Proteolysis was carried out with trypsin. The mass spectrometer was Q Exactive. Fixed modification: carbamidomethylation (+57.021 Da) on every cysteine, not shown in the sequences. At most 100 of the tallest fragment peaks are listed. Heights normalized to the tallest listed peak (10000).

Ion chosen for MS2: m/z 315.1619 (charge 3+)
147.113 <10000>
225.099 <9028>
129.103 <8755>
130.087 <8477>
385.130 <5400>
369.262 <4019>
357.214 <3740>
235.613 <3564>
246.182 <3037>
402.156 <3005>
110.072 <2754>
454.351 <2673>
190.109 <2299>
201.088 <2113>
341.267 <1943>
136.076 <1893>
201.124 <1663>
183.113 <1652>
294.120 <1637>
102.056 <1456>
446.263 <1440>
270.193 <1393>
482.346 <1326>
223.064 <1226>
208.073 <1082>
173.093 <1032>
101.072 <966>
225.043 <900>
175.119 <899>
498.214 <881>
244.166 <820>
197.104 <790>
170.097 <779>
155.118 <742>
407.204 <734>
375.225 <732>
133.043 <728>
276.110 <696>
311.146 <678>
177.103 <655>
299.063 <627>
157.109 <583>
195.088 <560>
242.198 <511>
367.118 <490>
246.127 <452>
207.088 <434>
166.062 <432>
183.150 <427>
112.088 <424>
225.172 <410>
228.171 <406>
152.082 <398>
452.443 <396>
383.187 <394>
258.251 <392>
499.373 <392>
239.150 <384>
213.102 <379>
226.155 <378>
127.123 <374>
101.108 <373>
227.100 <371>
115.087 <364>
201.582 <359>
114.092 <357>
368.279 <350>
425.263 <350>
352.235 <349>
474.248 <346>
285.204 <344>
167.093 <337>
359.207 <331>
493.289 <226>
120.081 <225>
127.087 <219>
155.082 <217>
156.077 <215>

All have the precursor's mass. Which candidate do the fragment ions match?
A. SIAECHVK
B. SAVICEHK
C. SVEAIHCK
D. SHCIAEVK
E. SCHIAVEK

D, i.e. SHCIAEVK. b and y ions with a match: 3 for A, 1 for B, 1 for C, 7 for D and 5 for E.

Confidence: almost certain
Labelled peaks:
147.113 → y(1)+
246.182 → y(2)+
375.225 → y(3)+
446.263 → y(4)+
225.099 → b(2)+
385.130 → b(3)+
498.214 → b(4)+
129.103 → y(1)-H2O+
130.087 → y(1)-NH3+
228.171 → y(2)-H2O+
357.214 → y(3)-H2O+
207.088 → b(2)-H2O+
367.118 → b(3)-H2O+
197.104 → a(2)+
173.093 → internal-AE-CO
201.088 → internal-AE
101.108 → K immonium
102.056 → E immonium
110.072 → H immonium
133.043 → C(cam) immonium